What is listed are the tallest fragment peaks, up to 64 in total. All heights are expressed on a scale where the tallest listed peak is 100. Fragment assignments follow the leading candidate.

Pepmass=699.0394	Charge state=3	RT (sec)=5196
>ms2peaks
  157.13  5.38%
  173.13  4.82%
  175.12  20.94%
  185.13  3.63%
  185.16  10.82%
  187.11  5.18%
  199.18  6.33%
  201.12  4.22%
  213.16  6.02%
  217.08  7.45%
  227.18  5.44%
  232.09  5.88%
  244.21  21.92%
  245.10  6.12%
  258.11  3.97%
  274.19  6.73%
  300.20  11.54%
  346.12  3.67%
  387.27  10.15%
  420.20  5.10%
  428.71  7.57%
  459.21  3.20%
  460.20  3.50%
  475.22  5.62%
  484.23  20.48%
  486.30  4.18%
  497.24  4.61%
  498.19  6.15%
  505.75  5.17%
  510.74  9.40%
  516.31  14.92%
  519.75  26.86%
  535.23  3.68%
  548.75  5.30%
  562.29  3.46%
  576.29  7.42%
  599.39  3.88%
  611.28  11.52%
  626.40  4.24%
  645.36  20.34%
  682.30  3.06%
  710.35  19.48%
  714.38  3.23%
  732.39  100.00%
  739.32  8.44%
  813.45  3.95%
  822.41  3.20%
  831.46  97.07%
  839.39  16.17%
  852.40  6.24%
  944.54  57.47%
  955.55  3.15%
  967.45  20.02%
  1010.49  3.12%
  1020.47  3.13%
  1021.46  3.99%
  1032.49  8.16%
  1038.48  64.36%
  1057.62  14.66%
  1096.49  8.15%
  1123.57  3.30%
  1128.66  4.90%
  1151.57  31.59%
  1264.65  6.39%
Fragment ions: y1 (175.12); y2 (274.19); y3 (387.27); y4 (516.31); y5 (645.36); y6 (732.39); y7 (831.46); y8 (944.54); y9 (1057.62); y10 (1128.66); b2 (217.08); b5 (498.19); b6 (611.28); b7 (710.35); b8 (839.39); b8^2 (420.20); b9 (967.45); b9^2 (484.23); b10 (1038.48); b10^2 (519.75); b11 (1151.57); b11^2 (576.29); b12 (1264.65); y6-18 (714.38); y7-18 (813.45); b9-18^2 (475.22); b10-18 (1020.47); b10-17 (1021.46); b10-18^2 (510.74); a10 (1010.49); a11 (1123.57); int AL-28 (157.13); int AL (185.13); int LV-28 (185.16); int VS (187.11); int LL-28 (199.18); int LV (213.16); int LL (227.18); int EQ (258.11); int SEE (346.12); int SEEL (459.21)
Suggested sequence: TDSGHLVEQALLVSEELVR (very strong)
Modifications: none | Formula: C90H151N25O32 | Theoretical neutral mass: 2094.0957 Da | Mass error: +0.3 ppm | Share of listed intensity explained: 83% | Bonds covered: 15 of 18 | Source protein: Serine/threonine-protein kinase TOR (EHI_169320, C4M249) | Organism: Entamoeba histolytica

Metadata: The sample was obtained from Entamoeba histolytica HM-1:IMSS. Sample details: strain: HM-1:IMSS; material: trophozoites; genotype: empty vector (pEhEx-HA mock); treatment: DSP crosslinking; medium: BIS medium; extract: anti-HA co-immunoprecipitation eluate. The protein sample was treated with trypsin for digestion. Instrument = Orbitrap Fusion Lumos.